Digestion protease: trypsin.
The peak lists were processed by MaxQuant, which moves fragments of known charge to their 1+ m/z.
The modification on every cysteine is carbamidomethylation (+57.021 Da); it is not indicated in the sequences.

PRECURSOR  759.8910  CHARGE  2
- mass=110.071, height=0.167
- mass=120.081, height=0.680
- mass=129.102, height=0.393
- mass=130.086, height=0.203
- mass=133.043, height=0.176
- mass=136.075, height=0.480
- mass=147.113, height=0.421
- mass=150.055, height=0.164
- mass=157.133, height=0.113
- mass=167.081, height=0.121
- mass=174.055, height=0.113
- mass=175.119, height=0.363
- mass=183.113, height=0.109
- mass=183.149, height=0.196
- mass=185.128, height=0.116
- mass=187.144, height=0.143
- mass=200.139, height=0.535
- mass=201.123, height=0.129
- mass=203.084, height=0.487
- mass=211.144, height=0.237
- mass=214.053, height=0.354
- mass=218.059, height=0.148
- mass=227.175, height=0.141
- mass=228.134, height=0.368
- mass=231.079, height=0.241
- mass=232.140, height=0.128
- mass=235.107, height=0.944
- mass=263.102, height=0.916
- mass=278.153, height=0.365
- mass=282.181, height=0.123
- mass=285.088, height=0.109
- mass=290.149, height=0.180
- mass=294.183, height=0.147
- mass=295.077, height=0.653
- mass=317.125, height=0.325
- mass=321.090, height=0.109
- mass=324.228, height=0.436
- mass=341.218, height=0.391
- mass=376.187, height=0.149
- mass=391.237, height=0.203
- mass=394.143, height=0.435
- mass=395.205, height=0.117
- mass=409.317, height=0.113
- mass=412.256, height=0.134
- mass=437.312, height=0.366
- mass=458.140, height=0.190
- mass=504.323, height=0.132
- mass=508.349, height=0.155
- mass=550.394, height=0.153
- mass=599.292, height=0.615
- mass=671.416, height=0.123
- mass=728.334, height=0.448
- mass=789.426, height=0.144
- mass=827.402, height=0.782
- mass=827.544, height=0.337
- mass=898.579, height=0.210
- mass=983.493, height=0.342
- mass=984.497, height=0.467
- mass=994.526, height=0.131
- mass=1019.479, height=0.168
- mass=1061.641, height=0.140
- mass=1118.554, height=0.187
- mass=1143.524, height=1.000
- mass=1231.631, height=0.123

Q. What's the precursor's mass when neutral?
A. By the relation M = (m/z − 1.00728) × 2, M is 1517.767 Da.

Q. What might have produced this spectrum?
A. M[Oxidation]M[Oxidation]YYAPLLLIMK (prob. 0.99)

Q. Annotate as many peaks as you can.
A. {"129.102": "y1-H2O", "130.086": "y1-NH3", "136.075": "imm. Y", "147.113": "y1", "231.079": "b2-CH4SO", "278.153": "y2", "295.077": "b2", "391.237": "y3", "394.143": "b3-CH4SO", "458.140": "b3", "504.323": "y4", "827.544": "y7", "898.579": "y8", "1061.641": "y9"}

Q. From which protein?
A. DNA-directed RNA polymerase subunit beta (LOC118270423, A0A9R0DVK6, Spodoptera frugiperda), residues 240 to 251; the same sequence is also encoded elsewhere (other genes: 1).

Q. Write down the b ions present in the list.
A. b2 and b3.